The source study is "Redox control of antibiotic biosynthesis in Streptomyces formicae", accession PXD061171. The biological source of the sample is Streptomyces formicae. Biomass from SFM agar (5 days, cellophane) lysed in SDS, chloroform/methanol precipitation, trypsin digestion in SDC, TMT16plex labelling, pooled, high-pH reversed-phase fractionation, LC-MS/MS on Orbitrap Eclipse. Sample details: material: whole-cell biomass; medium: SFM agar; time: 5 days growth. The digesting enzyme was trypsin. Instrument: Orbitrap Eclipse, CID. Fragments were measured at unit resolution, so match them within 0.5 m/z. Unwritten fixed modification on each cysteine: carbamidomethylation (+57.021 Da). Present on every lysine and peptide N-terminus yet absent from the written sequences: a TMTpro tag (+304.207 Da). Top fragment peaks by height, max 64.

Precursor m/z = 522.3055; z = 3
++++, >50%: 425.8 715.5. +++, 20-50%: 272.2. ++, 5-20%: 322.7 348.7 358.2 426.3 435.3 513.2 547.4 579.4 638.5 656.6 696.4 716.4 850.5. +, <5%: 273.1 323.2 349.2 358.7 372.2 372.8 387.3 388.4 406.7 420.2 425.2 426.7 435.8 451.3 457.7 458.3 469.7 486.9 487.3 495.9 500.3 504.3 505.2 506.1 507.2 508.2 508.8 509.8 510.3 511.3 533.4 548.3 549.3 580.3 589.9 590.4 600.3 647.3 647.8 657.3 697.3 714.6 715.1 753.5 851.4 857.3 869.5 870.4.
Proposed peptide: ELPAPGPVLDPR [0.99]
Mods: only the fixed ones | Precursor error: +0.1 ppm | Explained intensity: 68%
Annotated peaks: 272.2 (y2) | 322.7 (b3^2) | 348.7 (y6^2) | 358.2 (b4^2) | 425.8 (y8^2) | 435.3 (b6^2) | 500.3 (y4) | 547.4 (b2) | 548.3 (b2 13C) | 589.9 (b9^2) | 638.5 (b10-H2O^2) | 696.4 (y6) | 697.3 (y6 13C) | 715.5 (b4) | 716.4 (b4 13C) | 753.5 (y7) | 850.5 (y8) | 851.4 (y8 13C) | 869.5 (b6) | 870.4 (b6 13C)